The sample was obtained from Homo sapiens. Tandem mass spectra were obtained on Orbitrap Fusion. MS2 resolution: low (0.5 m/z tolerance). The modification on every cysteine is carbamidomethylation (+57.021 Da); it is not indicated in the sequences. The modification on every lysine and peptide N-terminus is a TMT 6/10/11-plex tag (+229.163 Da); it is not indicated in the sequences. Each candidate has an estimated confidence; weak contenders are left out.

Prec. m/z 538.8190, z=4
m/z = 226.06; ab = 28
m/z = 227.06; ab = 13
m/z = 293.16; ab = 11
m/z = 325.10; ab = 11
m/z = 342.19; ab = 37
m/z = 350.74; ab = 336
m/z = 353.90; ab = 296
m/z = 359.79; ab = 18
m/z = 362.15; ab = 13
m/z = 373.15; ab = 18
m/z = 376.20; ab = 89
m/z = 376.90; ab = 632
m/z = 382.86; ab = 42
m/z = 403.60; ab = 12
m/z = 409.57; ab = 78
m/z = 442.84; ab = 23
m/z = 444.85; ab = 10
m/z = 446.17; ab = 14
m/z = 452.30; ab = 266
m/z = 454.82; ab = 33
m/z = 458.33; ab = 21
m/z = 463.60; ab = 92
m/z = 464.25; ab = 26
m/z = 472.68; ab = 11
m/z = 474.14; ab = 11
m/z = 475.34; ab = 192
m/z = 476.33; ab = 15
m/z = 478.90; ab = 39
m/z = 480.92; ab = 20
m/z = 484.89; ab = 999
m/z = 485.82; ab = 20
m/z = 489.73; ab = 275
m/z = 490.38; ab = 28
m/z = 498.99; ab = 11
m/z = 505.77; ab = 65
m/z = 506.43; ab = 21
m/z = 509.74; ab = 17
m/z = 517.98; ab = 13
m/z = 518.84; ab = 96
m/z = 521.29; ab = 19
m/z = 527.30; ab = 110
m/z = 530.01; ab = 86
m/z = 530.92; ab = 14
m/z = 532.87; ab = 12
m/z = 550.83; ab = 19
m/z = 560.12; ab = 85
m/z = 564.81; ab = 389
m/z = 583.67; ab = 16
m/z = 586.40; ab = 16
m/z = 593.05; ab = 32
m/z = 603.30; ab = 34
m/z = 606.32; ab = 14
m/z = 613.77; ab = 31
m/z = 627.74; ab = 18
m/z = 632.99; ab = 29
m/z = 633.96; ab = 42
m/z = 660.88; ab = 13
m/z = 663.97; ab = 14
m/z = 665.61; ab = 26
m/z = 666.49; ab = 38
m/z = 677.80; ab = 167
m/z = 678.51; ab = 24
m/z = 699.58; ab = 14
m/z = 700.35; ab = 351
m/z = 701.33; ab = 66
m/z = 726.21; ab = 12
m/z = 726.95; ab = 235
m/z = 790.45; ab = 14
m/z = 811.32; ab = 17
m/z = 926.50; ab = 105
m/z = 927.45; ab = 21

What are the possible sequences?
  KKDS(+79.97)PEPQVK (prob. 99%)

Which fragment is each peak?
350.74 y(4)++ | 376.20 y(1)+ | 452.30 b(6)-H3PO4+++ | 458.33 y(2)-NH3+ | 463.60 y(6)++ | 475.34 y(2)+ | 476.33 y(2)+ 13C | 484.89 b(6)+++ or b(7)-H3PO4+++ | 560.12 b(8)+++ | 564.81 b(4)-H3PO4++ | 603.30 y(3)+ | 677.80 b(6)-H3PO4++ | 700.35 y(4)+ | 701.33 y(4)+ 13C | 726.95 b(6)++ | 926.50 y(6)+ | 927.45 y(6)+ 13C